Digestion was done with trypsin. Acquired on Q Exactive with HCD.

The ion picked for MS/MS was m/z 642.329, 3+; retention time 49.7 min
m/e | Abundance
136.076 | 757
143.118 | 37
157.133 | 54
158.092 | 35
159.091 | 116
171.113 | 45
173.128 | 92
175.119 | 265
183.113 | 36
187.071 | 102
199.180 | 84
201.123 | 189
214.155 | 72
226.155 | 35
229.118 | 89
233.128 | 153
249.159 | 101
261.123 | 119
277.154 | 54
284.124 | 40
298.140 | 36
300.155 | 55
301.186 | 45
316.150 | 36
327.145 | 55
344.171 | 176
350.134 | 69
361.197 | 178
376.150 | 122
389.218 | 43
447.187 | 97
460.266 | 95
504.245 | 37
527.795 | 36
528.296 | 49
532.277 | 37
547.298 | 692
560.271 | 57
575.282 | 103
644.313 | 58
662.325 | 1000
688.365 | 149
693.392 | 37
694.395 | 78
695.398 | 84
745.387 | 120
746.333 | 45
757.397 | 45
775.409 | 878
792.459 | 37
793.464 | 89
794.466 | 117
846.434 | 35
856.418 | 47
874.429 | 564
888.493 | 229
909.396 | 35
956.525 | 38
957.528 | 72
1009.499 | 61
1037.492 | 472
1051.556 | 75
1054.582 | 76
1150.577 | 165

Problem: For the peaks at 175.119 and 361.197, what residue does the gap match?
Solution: Here the gap is 186.078, a match for tryptophan (W) with its residue mass of 186.079.

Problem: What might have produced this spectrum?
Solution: KPYDALGEYLLDSVWR (confidence 99%)

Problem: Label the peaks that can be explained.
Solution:
136.076  immonium Y
143.118  internal-LG-CO
158.092  y1-NH3
159.091  immonium W
171.113  internal-LG
175.119  y1
187.071  internal-DA
201.123  internal-LD-CO
226.155  b2
229.118  internal-LD
233.128  internal-PY-CO
249.159  internal-YL-CO
261.123  internal-PY
277.154  internal-YL
298.140  internal-LDS-H2O
300.155  internal-DAL
316.150  internal-LDS
344.171  y2-NH3
350.134  internal-YDA
361.197  y2
376.150  internal-PYD
389.218  b3
447.187  internal-PYDA
460.266  y3
504.245  b4
547.298  y4
560.271  internal-PYDAL
575.282  b5
644.313  y5-H2O
662.325  y5
688.365  b6
745.387  b7
757.397  y6-H2O
775.409  y6
846.434  a8
856.418  b8-H2O
874.429  b8
888.493  y7
1009.499  a9
1037.492  b9
1051.556  y8
1150.577  b10

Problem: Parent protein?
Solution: GTPase Era (era, B5Y7V1, Coprothermobacter proteolyticus), residues 68 to 83.